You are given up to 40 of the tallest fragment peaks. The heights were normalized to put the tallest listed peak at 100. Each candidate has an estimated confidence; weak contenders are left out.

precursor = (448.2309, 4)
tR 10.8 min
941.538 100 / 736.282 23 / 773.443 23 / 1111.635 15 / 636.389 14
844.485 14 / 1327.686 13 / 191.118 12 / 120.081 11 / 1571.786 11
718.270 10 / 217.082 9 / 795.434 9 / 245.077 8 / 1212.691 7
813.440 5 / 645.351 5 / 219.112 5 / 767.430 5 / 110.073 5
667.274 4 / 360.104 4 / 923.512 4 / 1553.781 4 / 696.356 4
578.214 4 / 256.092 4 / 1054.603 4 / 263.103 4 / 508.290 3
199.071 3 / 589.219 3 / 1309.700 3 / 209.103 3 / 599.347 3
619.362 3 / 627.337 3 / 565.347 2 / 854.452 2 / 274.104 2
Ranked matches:
1) AFDEDTGLPAHARYVK 0.99
Calculated monoisotopic mass: 1788.8795 Da; Error: +8.4 ppm; Backbone bonds with an ion: 10 of 15; Protein: Desmoglein-2 (DSG2, Q14126); Order taken from the database: A1-F2, D3-E4, R13-K16
Fragment assignments:
| m/z | ion |
|---|---|
| 565.347 | y(4) |
| 636.389 | y(5) |
| 773.443 | y(6) |
| 844.485 | y(7) |
| 941.538 | y(8) |
| 1054.603 | y(9) |
| 1111.635 | y(10) |
| 1212.691 | y(11) |
| 1327.686 | y(12) |
| 1571.786 | y(14) |
| 219.112 | b(2) |
| 578.214 | b(5) |
| 736.282 | b(7) |
| 619.362 | y(5)-NH3 |
| 1309.700 | y(12)-H2O |
| 1553.781 | y(14)-H2O |
| 718.270 | b(7)-H2O |
| 191.118 | a(2) |
| 199.071 | int. DT-H2O |
| 209.103 | int. AH |
| 217.082 | int. DT |
| 245.077 | int. DE |
| 256.092 | int. DTG-H2O |
| 263.103 | int. FD |
| 274.104 | int. DTG |
| 360.104 | int. DED |
| 696.356 | int. PAHARY |
| 110.073 | imm(H) |
| 120.081 | imm(F) |

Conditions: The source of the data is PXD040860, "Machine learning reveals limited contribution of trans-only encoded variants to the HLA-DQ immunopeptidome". This sample is of Homo sapiens origin. Sample details: run type: fraction series; strain: IHW09090; material: HLA-homozygous B lymphoblastoid cells; medium: RPMI with 15% fetal bovine serum and sodium pyruvate; extract: HLA-DQ-bound peptides (SPVL3 antibody affinity eluate); fraction: RP-HPLC fraction 18. A protease was not used on the sample before the peptides were measured. For these measurements the instrument was TripleTOF 5600.